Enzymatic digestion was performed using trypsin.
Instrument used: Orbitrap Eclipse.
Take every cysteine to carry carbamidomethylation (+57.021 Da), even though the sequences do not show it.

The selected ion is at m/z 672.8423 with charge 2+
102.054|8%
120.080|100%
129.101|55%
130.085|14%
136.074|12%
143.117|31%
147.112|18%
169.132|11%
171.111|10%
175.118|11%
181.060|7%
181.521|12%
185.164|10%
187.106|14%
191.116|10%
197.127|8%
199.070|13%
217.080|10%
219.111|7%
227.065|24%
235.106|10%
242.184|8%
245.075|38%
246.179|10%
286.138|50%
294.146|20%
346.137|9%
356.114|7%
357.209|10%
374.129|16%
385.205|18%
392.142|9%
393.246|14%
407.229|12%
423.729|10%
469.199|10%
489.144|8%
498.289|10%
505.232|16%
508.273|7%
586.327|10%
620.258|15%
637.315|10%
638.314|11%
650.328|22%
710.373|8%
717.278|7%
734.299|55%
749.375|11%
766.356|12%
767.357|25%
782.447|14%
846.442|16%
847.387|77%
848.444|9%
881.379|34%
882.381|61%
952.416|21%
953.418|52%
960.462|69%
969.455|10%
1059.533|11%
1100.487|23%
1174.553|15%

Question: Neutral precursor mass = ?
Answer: First m/z − 1.00728, then × 2: 1343.670 Da.

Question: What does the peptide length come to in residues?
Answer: Number of residues: 12.

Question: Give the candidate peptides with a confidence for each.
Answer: GIDVLLNDESNR, probability 0.99

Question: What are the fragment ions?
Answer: 102.054 is Imm-E | 143.117 is a2 | 171.111 is b2 | 175.118 is y1 | 286.138 is b3 | 357.209 is a4 | 385.205 is b4 | 498.289 is b5 | 505.232 is y4 | 620.258 is y5 | 717.278 is y6-NH3 | 734.299 is y6 | 847.387 is y7 | 960.462 is y8 | 1059.533 is y9 | 1174.553 is y10

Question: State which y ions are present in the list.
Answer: y1, y4, y5, y6, y7, y8, y9 and y10.

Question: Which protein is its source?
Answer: Heat shock 70 kDa protein 16 (KIW84_054973, A0A9D4WX15, Pisum sativum), residues 22 to 33.

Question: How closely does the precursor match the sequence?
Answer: m/z calculated: 672.8413. Resulting error: +1.4 ppm.